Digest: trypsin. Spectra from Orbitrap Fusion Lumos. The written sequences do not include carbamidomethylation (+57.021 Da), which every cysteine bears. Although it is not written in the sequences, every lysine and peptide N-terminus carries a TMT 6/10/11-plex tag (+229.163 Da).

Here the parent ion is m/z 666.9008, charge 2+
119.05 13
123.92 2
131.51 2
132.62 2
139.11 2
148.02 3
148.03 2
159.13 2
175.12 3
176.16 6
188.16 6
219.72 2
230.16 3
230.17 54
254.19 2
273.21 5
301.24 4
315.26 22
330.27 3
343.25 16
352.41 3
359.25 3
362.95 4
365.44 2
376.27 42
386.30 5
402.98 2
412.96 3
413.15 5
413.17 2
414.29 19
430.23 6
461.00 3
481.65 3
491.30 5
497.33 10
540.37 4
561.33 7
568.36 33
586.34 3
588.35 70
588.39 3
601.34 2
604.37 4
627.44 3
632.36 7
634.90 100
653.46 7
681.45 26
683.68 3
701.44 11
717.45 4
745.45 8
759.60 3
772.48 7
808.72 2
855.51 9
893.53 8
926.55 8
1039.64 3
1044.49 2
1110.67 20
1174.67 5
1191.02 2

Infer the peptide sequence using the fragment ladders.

Taking the precursor at m/z 666.9008 with its charge of 2+, we get a neutral mass of 1331.787 Da.

y-ion ladder, read starting at the C-terminus, from H2O plus a proton (19.018):
y1 376.27: +357.25 = K(+229.16)
y2 491.30: +115.03 = D
y3 588.35: +97.05 = P
y4 701.44: +113.09 = L/I
y5 772.48: +71.04 = A
The gap from the last y ion to the whole peptide (MH+) is 560.31, which corresponds to a gap, left open

b series, read from the N-terminus, beginning at a proton (1.007):
b1 343.25: +342.24 = L/I with the terminal +229.16
b2 414.29: +71.04 = A
b3 561.33: +147.04 = M(+15.99)
b4 632.36: +71.03 = A
b5 745.45: +113.09 = L/I
MH+ minus water minus the last b ion: 569.33 = a gap, left open

The peptide that matches is LAM(ox)AIPDK, with a calculated mass of 1331.789 Da. The mass differences alone cannot distinguish L from I.

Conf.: near certain, 99%
Ions assigned: 634.90: prec-64^2+ | 588.35: y3 | 230.17: whole tag | 376.27: y1 | 568.36: b4-64 | 681.45: b5-64 | 315.26: a1 | 414.29: b2 | 343.25: b1 | 701.44: y4 | 497.33: b3-64 | 855.51: y6-64 | 926.55: y7-64 | 893.53: b7-64 | 745.45: b5 | 772.48: y5 | 561.33: b3 | 632.36: b4 | 386.30: a2 | 491.30: y2 | 717.45: a5 | 604.37: a4 | 359.25: y1-17